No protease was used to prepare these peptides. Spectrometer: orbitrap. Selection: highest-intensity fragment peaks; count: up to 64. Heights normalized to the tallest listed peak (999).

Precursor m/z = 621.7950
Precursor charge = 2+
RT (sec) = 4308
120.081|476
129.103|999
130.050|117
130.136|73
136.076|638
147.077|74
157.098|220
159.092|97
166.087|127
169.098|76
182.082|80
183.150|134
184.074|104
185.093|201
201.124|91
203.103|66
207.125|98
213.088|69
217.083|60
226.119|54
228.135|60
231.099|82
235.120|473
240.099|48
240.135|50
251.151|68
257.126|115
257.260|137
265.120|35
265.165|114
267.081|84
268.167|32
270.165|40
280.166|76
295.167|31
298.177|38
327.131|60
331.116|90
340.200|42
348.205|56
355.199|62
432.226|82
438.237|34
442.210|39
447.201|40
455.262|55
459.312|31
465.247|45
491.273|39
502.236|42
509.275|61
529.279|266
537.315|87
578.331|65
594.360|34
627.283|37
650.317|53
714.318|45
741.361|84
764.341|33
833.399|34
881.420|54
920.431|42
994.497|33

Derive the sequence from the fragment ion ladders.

The neutral mass of the precursor (m/z 621.7950, 2+) is 1241.575 Da.

y ions in order from the C-terminus, measured from water plus a proton (19.018):
y1 182.082: +163.064 = Y
y2 295.167: +113.085 = L/I
y3 432.226: +137.059 = H
y4 529.279: +97.053 = P
y6 741.361: +212.082 = possibly D + P (order not shown)
MH+ minus the last y ion: 501.22 = unidentified residues

b-ion series, N-terminus onward, starting at 1.007 (a proton):
b2 185.093: +184.086 = possibly P + S (order not shown)
b3 298.177: +113.084 = L/I
b4 355.199: +57.022 = G
b5 502.236: +147.037 = M(+15.99)
b7 714.318: +212.082 = possibly D + P (order not shown)

Putting the steps together: {184.086}LGM(+15.99){212.082}PHLY. This is not a full sequence. Mass does not tell L from I, so L stands for either.

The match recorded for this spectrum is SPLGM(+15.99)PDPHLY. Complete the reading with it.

Gap 184.086 -> SP (184.085)
Gap 212.082 -> PD (212.080)
The whole peptide comes to 1241.575 Da, against 1241.575 measured.

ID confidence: near certain, 99%
Ions assigned: y1 182.082, y2 295.167, y3 432.226, y4 529.279, y6 741.361, b2 185.093, b3 298.177, b4 355.199, b5 502.236, b7 714.318, y8-CH4SO 881.420, y9-CH4SO 994.497, b3-H2O 280.166, b5-CH4SO 438.237, b7-CH4SO 650.317, a2 157.098, internal-PLG 268.167, internal-PHL 348.205, internal-PDPH 447.201, internal-PLGM(+15.99)PD 627.283, immonium Y 136.076